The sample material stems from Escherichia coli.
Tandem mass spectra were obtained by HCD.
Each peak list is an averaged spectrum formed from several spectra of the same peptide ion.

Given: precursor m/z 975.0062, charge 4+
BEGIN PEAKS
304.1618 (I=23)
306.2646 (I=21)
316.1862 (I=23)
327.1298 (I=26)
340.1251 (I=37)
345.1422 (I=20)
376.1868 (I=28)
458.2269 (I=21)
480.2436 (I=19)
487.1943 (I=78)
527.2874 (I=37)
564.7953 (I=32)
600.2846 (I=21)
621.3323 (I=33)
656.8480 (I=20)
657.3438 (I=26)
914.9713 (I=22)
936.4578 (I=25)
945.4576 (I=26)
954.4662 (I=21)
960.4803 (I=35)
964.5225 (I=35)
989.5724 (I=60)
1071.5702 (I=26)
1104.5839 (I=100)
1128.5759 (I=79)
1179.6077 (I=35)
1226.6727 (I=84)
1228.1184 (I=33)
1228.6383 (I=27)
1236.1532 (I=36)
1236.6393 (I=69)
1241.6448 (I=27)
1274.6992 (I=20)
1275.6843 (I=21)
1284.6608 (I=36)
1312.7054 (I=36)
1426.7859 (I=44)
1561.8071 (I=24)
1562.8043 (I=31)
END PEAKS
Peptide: FETERPSLPAIALNTDN(+0.98)VVLTAIANDRLHDEVYAK (confidence 85%)
Formula: C172H274N46O57
Theoretical neutral mass: 3895.9956 Da
Intensity explained: 40%
Backbone bonds with an ion: 9 of 34
Protein: DnaA initiator-associating protein DiaA (diaA, P66817)
Protein's organism: Escherichia coli
Assignments: b10++ 564.7953, b11++ 621.3323, b12++ 656.8480, b12++ M+1 657.3438, y16++ 914.9713, b8 960.4803, y17++ 964.5225, y19++ 1071.5702, b10 1128.5759, y21++ 1179.6077, y22-NH3++ 1228.1184, y10-NH3 1228.6383, y22++ 1236.6393, b11 1241.6448, y23-NH3++ 1284.6608, b12 1312.7054